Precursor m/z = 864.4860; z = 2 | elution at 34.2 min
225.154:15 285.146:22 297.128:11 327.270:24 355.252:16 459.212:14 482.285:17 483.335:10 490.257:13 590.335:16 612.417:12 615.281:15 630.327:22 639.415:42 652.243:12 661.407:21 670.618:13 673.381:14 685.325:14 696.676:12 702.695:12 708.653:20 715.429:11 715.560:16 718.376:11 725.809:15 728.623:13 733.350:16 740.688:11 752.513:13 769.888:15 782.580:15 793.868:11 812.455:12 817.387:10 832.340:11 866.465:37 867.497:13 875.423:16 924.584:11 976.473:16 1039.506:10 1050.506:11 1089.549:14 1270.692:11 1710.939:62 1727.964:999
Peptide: KLLNGLLTAAGADSAGQK
Est. probability: 0.90
Formula: C74H130N22O25
Monoisotopic mass: 1726.9577 Da
Error: -0.2 ppm
Bond coverage: 7 of 17
From protein: Histidine--tRNA ligase (hisS, Q9A2P3)
Residues: 180-197
Neutral mass: 1726.957 Da
Identified fragments:
225.154 15 ?
285.146 22 ?
297.128 11 ?
327.270 24 a3+
355.252 16 ?
459.212 14 ?
482.285 17 ?
483.335 10 ?
490.257 13 y5+
590.335 16 ?
612.417 12 ?
615.281 15 ?
630.327 22 y14++
639.415 42 b6+
652.243 12 ?
661.407 21 ?
670.618 13 ?
673.381 14 ?
685.325 14 ?
696.676 12 ?
702.695 12 ?
708.653 20 ?
715.429 11 ?
715.560 16 ?
718.376 11 ?
725.809 15 ?
728.623 13 ?
733.350 16 y8+
740.688 11 ?
752.513 13 b7+
769.888 15 ?
782.580 15 ?
793.868 11 ?
812.455 12 ?
817.387 10 ?
832.340 11 ?
866.465 37 ?
867.497 13 ?
875.423 16 y10+
924.584 11 b9+
976.473 16 y11+
1039.506 10 ?
1050.506 11 ?
1089.549 14 y12+
1270.692 11 ?
1710.939 62 ?
1727.964 999 prec+

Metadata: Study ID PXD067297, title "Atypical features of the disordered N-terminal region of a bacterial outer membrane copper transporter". The sample originates from Caulobacter vibrioides NA1000. Recorded for this sample: strain: NA1000; medium: PYE. Protease: trypsin. Acquisition was done on timsTOF Pro.